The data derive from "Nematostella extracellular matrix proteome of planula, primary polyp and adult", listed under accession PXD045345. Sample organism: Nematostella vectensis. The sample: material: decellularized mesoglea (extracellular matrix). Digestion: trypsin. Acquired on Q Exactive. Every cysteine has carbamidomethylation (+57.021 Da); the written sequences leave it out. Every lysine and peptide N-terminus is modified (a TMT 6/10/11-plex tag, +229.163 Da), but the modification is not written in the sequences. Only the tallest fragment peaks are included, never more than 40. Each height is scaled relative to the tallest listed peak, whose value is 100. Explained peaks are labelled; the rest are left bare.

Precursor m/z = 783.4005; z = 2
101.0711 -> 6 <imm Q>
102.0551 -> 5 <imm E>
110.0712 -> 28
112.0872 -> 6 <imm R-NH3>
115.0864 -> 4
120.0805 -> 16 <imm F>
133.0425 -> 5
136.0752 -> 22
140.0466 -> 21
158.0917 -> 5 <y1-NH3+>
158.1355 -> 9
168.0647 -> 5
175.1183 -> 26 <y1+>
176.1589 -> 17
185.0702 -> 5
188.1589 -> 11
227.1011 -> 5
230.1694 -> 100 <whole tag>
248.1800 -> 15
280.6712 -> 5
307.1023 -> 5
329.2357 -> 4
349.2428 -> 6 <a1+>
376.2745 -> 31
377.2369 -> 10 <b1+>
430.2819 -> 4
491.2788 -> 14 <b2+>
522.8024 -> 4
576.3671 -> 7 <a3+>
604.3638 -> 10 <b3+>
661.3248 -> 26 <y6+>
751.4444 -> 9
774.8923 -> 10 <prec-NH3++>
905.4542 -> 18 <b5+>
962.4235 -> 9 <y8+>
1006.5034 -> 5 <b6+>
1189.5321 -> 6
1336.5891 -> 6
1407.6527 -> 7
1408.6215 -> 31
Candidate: FNIWDTAGQER, probability 0.99
Modified residues: only the fixed ones
Calculated mass: 1564.7837 Da
Share of listed intensity explained: 52%
Cleavages seen: 6 of 10
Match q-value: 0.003
Residues the ladder does not order: W4-D5, A7-E10